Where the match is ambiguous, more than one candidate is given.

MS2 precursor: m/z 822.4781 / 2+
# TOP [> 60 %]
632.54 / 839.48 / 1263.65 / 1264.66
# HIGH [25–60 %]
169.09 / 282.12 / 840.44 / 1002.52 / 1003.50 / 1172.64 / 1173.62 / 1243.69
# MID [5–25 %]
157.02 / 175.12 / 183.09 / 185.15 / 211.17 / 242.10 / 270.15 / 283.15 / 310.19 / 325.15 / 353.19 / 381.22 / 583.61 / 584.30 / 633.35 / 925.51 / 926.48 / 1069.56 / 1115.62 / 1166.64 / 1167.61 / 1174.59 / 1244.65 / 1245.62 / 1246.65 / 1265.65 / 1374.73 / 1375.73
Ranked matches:
- APLVPPGSPVVNALFR[Label:13C(6)15N(4)]: very high
PTMs: a heavy SILAC label on R16
Molecular formula: C71[13C]6H124N16[15N]4O19
Calculated monoisotopic mass: 1642.9434 Da
Matched intensity: 47%
Cleavages seen: 7 of 15
From protein: Inositol-3-phosphate synthase 1 (ISYNA1, Q9NPH2)
Location: 466-481
Protein's organism: Homo sapiens
Neutral mass: 1642.942 Da
What each peak is: 169.09: b2, 185.15: y1, 282.12: b3, 353.19: a4, 381.22: b4, 584.30: y11 2+, 632.54: y12 2+ or b7, 925.51: y8, 926.48: y8 13C, 1069.56: y10, 1166.64: y11, 1167.61: y11 13C, 1263.65: y12, 1264.66: y12 13C

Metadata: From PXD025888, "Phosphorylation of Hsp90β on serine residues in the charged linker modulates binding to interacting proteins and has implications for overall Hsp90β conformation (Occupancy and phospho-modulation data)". Taxonomy: Homo sapiens. The data come from Orbitrap Fusion. Fragment m/z values are accurate only to about 0.5.